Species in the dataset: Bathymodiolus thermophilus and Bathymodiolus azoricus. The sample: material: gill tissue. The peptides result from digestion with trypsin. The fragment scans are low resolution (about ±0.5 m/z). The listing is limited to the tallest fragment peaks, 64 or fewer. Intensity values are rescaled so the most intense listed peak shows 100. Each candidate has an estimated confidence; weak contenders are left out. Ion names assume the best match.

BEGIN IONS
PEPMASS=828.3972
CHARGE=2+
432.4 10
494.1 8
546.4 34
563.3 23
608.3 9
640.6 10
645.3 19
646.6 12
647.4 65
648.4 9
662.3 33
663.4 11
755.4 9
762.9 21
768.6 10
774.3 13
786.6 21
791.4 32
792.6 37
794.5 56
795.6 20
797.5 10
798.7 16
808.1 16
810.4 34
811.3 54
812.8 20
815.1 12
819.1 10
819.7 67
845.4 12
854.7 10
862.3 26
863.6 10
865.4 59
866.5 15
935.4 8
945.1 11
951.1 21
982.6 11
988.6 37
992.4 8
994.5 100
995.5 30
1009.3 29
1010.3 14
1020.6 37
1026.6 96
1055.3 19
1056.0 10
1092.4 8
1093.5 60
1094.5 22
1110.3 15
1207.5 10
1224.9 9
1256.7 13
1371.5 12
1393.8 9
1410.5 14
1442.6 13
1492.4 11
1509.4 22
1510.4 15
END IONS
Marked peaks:
ion	m/z
y5	546.4
y6 +T	647.4
y7 +F	794.5
y8 +A	865.4
y9 +E	994.5
y10 +V	1093.5
y11 +Y	1256.7
y13 +AD	1442.6
b5	563.3
b6 +V	662.3
b7 +E	791.4
b8 +A	862.3
b9 +F	1009.3
b13	1410.5
b6-NH3	645.3
b7-NH3	774.3
b8-NH3	845.4
b9-NH3	992.4
b10-H2O	1092.4
b11-NH3	1207.5
parent-H2O^2+	819.7
y6 M+1	648.4
b6 M+1	663.4
y7 M+1	795.6
y8 M+1	866.5
y9 M+1	995.5
b9 M+1	1010.3
y10 M+1	1094.5
Match: VNADYVEAFTNGEVK [0.99]
Modified residues: none; Precursor error: -2.4 ppm; Precursor neutral mass: 1654.780 Da; Residues whose order the peaks leave open: V1-N2, A3-D4, N11-E13, V14-K15